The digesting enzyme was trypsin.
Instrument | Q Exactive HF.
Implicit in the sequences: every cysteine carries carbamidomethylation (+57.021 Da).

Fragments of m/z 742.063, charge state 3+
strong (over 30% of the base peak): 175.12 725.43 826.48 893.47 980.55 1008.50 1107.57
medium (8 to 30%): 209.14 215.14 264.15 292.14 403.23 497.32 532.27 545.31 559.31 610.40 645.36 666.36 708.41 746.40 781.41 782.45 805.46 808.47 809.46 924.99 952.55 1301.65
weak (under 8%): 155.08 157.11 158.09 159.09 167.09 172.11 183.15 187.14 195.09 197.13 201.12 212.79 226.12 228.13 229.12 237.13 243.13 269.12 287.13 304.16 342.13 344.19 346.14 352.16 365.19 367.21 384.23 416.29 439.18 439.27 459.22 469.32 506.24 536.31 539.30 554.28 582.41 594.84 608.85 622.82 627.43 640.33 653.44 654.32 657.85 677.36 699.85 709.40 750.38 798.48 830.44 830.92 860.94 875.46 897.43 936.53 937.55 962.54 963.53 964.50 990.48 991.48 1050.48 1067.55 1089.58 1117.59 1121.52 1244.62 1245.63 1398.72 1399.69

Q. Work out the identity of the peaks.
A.
175.12	y1
304.16	y2
403.23	y3
532.27	y4
645.36	y5
746.40	y6
893.47	y7
1008.50	y8
1107.57	y9
554.28	y9++
1244.62	y10
622.82	y10++
1301.65	y11
699.85	y12++
750.38	y13++
384.23	b3
497.32	b4
610.40	b5
725.43	b6
826.48	b7
980.55	b9
559.31	b10++
608.85	b11++
666.36	b12++
157.11	y1-H2O
158.09	y1-NH3
287.13	y2-NH3
365.19	y6-NH3++
875.46	y7-H2O
990.48	y8-H2O
991.48	y8-NH3
367.21	b3-NH3
708.41	b6-NH3
808.47	b7-H2O
962.54	b9-H2O
963.53	b9-NH3
657.85	b12-NH3++
781.41	b14-H2O++
469.32	a4
582.41	a5
798.48	a7
155.08	internal-PG
167.09	internal-GH-CO
187.14	internal-TI-CO
195.09	internal-GH
197.13	internal-TI-H2O
201.12	internal-ID-CO
209.14	internal-HV-CO
215.14	internal-TI
228.13	internal-LN
229.12	internal-ID
237.13	internal-HV
243.13	internal-IE
292.14	internal-PGH
352.16	internal-HVD
506.24	internal-PGHVD
1245.63	y10 iso1

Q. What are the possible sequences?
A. RLNIIDTPGHVDFTIEVER (99%)

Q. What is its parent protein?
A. Elongation factor G (fusA, A0A1I7NCV8, Hyphomicrobium facile), residues 81 to 99; it is shared, with other genes numbering 1.

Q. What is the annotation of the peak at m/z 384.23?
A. The peak at m/z 384.23 is assigned to b3, which represents the first 3 residues (RLN), charge 1+.

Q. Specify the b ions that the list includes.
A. b3, b4, b5, b6, b7, b9, b10, b11 and b12.